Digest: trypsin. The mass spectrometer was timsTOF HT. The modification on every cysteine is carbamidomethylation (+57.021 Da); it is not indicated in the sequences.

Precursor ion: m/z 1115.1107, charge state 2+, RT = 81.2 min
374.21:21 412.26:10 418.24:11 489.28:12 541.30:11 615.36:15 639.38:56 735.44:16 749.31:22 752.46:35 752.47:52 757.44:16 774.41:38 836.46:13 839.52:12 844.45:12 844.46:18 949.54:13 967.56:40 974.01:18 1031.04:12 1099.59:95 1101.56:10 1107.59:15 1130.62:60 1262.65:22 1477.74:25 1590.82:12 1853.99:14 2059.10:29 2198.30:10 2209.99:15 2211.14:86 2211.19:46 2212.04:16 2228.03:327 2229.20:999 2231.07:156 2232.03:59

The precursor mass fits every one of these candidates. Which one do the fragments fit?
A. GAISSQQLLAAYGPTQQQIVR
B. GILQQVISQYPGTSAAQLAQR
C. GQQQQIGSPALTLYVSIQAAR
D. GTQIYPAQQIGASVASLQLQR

B

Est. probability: 99%
Annotation: 374.21: y3, 412.26: b4, 615.36: y5, 639.38: b6, 735.44: b7-NH3, 752.46: b7, 757.44: y7, 844.46: y8, 949.54: b9-H2O, 967.56: b9, 1099.59: y11, 1130.62: b10, 1262.65: y12, 1477.74: y14, 1590.82: y15, 2059.10: y19, 2229.20: parent